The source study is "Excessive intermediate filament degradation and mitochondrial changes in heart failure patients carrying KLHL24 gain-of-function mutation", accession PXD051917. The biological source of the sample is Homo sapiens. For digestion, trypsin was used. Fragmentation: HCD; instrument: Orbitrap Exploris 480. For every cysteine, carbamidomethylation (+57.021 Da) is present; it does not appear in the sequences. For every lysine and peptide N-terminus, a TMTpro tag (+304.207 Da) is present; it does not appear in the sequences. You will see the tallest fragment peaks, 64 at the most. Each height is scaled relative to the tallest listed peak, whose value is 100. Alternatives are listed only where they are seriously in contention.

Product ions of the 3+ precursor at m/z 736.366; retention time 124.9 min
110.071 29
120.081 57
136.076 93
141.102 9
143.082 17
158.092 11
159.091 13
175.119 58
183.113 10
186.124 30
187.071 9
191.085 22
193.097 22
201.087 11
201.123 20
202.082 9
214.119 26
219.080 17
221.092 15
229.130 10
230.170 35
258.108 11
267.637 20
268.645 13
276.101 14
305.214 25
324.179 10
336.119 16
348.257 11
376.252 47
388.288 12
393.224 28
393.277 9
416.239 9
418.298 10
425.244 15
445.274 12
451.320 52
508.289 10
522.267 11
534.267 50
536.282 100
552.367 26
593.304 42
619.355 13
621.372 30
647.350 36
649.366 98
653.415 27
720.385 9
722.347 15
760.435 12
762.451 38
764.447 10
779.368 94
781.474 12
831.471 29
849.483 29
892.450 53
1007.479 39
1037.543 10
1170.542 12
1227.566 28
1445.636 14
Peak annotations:
y1+ 175.119
y3+ 393.224
y4+ 522.267
y5+ 593.304
y6+ 722.347
y7+ 779.368
y8+ 892.450
y9+ 1007.479
y10+ 1170.542
y11+ 1227.566
y13+ 1445.636
b1+ 376.252
b2+ 536.282
b3+ 649.366
b4+ 762.451
b5+ 849.483
b7+ 1037.543
y1-NH3+ 158.092
y2-NH3+ 229.130
b5-H2O+ 831.471
a1+ 348.257
a2+ 508.289
a3+ 621.372
internal-IS-H2O 183.113
internal-GE 187.071
internal-SM-CO 191.085
internal-GY-CO 193.097
internal-EA 201.087
internal-IS 201.123
internal-SM 219.080
internal-GY 221.092
internal-GEA 258.108
internal-SMG 276.101
internal-GYD 336.119
imm F 120.081
imm Y 136.076
whole tag 305.214
Best hit: ACLISMGYDLGEAEFAR, 99%
Formula: C90[13C]7H152N22[15N]2O30S2
Monoisotopic mass: 2206.0723 Da
From protein: Alpha-actinin-2 (ACTN2, P35609)
Position in protein: 780-796
Neutral mass: 2206.076 Da